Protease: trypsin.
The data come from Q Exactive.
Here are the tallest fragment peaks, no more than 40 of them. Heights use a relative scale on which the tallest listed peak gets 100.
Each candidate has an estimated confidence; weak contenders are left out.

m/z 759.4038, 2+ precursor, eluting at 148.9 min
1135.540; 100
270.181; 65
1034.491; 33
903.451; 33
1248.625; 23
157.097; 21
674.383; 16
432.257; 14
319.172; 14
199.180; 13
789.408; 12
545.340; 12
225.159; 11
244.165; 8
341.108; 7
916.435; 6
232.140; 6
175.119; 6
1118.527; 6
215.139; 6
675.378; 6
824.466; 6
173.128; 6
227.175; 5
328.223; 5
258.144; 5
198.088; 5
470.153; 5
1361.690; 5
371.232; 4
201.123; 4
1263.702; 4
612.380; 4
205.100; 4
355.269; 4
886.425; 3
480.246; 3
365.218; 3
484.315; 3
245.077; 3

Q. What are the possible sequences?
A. GVLITMNDEILSGR
Estimated probability: 99%

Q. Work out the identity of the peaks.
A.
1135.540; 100 [y(10)]
270.181; 65 [b(3)]
1034.491; 33 [y(9)]
903.451; 33 [y(8)]
1248.625; 23 [y(11)]
157.097; 21 [b(2)]
674.383; 16 [y(6)]
432.257; 14 [y(4)]
319.172; 14 [y(3)]
199.180; 13 [int(LI-CO)]
789.408; 12 [y(7)]
545.340; 12 [y(5)]
225.159; 11 [n/a]
244.165; 8 [n/a]
341.108; 7 [n/a]
916.435; 6 [n/a]
232.140; 6 [y(2)]
175.119; 6 [y(1)]
1118.527; 6 [n/a]
215.139; 6 [int(IT)]
675.378; 6 [n/a]
824.466; 6 [n/a]
173.128; 6 [int(LS-CO)]
227.175; 5 [int(LI)]
328.223; 5 [int(LIT)]
258.144; 5 [int(LSG)]
198.088; 5 [n/a]
470.153; 5 [n/a]
1361.690; 5 [n/a]
371.232; 4 [n/a]
201.123; 4 [int(LS)]
1263.702; 4 [n/a]
612.380; 4 [n/a]
205.100; 4 [n/a]
355.269; 4 [n/a]
886.425; 3 [y(8)-NH3]
480.246; 3 [n/a]
365.218; 3 [n/a]
484.315; 3 [b(5)]
245.077; 3 [int(DE)]

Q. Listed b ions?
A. b2, b3 and b5.

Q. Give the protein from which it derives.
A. Glutaminase-asparaginase (ansB, Q9I407), residues 181 to 194.

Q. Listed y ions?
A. y1, y2, y3, y4, y5, y6, y7, y8, y9, y10 and y11.